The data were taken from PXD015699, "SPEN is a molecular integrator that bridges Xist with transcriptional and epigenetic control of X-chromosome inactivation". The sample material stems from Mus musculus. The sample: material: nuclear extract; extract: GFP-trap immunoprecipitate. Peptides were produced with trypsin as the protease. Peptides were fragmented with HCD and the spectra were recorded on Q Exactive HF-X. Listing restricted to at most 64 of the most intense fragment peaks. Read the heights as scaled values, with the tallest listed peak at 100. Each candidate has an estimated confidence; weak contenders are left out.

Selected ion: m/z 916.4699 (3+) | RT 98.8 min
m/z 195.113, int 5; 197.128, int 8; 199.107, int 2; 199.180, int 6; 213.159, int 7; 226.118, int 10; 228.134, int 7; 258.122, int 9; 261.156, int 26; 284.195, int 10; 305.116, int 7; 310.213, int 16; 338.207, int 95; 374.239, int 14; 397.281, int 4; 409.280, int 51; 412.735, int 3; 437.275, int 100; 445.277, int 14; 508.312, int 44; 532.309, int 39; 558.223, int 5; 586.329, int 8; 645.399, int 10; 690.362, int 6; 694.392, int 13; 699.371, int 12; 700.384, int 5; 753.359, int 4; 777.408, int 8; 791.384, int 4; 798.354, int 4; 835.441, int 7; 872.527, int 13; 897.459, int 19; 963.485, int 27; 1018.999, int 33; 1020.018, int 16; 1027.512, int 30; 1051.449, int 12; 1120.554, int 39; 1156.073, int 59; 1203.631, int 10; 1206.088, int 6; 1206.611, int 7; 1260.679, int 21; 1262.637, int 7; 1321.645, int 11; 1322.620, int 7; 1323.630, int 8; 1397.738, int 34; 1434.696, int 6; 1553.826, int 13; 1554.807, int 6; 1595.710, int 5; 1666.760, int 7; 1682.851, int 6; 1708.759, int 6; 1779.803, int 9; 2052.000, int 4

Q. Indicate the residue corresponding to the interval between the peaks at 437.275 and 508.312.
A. Observed difference: 71.037. Matching residue: alanine (A). Residue mass: 71.037.

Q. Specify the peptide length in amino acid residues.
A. Residues: 25.

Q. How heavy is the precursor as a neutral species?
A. A neutral mass of 2746.388 Da follows from (m/z − 1.00728) × 3.

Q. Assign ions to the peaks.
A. 437.275 (b4); 338.207 (b3); 1156.073 (y21^2); 409.280 (a4); 508.312 (b5); 1120.554 (y20^2); 532.309 (y5); 1397.738 (y13); 1018.999 (y19-NH3^2); 1027.512 (y19^2); 963.485 (y18^2); 261.156 (y2); 1260.679 (y12); 897.459 (y17-NH3^2); 310.213 (a3); 374.239 (y3); 445.277 (y4); 694.392 (b6); 1553.826 (y15); 872.527 (y8); 699.371 (y13^2); 645.399 (y6); 284.195 (LVA internal); 258.122 (AW internal); 197.128 (a2); 228.134 (NL internal); 213.159 (LV internal); 690.362 (y13-H2O^2); 397.281 (LLVA internal)

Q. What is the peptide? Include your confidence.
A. [Gln->pyro-Glu]-QLLVAWQDQEGVHATTDNLISALNK
Certainty: 99%
Could also be: none

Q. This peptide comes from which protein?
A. THO complex subunit 1 (Thoc1, Q8R3N6), residues 615 to 639.